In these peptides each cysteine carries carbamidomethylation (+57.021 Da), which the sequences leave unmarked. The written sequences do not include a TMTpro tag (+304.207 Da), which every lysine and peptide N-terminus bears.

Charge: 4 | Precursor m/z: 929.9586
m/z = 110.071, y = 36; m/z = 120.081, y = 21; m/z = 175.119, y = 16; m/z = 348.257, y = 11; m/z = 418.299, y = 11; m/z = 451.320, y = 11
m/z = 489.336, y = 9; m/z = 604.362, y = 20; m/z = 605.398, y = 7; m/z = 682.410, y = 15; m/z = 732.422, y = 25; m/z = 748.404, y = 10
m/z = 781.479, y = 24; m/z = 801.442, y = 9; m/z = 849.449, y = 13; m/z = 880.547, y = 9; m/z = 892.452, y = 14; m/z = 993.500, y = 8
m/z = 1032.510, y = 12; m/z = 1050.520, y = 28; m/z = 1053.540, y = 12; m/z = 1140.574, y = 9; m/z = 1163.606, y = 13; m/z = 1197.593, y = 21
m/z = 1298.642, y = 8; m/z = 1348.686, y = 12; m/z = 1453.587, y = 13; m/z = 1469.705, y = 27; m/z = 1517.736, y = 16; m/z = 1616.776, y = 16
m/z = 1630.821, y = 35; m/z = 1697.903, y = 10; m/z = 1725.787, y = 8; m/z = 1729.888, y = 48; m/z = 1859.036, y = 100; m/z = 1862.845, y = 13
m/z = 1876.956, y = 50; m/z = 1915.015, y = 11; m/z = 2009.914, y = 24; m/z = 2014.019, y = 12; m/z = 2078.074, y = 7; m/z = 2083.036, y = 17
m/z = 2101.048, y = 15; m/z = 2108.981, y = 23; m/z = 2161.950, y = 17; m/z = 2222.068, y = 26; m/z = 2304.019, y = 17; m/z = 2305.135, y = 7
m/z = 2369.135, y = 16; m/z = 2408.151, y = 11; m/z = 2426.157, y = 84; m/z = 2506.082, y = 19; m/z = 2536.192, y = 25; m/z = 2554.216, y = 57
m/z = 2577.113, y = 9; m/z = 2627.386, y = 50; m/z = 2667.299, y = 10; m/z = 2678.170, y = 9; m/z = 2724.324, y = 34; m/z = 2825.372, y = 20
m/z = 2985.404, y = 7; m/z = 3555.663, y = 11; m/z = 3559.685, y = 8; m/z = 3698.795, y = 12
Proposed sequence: unassigned
Neutral mass: 3715.805 Da

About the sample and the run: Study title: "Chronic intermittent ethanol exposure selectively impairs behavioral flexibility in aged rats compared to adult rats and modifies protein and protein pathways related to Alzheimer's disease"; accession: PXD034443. The sample was taken from Rattus norvegicus. Recorded for this sample: material: hippocampus; time: aged (70 weeks old at start); tmt mix: ethanol gavage and water gavage rats; fraction: 5. Proteolysis was carried out with trypsin. Spectra were acquired on Q Exactive HF.